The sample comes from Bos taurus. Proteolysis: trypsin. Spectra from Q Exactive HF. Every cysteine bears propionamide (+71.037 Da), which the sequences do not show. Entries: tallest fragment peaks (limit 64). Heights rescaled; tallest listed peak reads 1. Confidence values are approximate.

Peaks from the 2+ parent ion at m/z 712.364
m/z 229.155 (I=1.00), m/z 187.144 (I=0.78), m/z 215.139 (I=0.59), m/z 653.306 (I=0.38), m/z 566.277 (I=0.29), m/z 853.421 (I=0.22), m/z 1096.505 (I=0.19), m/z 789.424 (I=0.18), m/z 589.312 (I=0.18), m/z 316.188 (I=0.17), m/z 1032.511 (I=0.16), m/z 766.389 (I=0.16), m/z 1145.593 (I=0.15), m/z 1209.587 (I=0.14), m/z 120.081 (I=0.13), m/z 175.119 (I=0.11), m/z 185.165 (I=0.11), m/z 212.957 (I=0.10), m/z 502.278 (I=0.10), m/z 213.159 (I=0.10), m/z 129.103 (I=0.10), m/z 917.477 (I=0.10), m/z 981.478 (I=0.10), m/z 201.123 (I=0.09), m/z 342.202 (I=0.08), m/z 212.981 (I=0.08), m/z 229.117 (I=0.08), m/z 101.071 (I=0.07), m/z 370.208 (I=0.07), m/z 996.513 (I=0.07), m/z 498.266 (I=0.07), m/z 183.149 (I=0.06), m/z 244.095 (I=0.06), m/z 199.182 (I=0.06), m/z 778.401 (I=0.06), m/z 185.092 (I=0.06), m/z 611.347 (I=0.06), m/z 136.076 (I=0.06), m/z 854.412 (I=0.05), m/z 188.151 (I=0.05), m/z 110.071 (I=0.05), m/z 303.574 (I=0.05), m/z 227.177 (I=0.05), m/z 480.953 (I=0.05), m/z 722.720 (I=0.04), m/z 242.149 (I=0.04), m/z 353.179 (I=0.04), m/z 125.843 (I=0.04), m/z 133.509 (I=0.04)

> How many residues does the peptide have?
12 residues in total.

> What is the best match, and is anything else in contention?
TILDQSISPFM[Oxidation]R
Match probability: 99%

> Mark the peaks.
101.071 immonium Q | 120.081 immonium F | 175.119 y1 | 185.092 int(SP) | 187.144 a2 | 199.182 int(IL-CO) | 201.123 int(SI) | 215.139 b2 | 227.177 int(IL) | 229.117 int(LD) | 342.202 int(ILD) | 502.278 y4-CH4SO | 566.277 y4 | 653.306 y5 | 766.389 y6 | 789.424 y7-CH4SO | 853.421 y7 | 917.477 y8-CH4SO | 981.478 y8 | 1032.511 y9-CH4SO | 1096.505 y9 | 1145.593 y10-CH4SO | 1209.587 y10

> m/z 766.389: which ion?
What appears at m/z 766.389 is y6, namely the last 6 residues (ISPFMR), charge 1+.

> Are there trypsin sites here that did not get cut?
None.

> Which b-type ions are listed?
b2.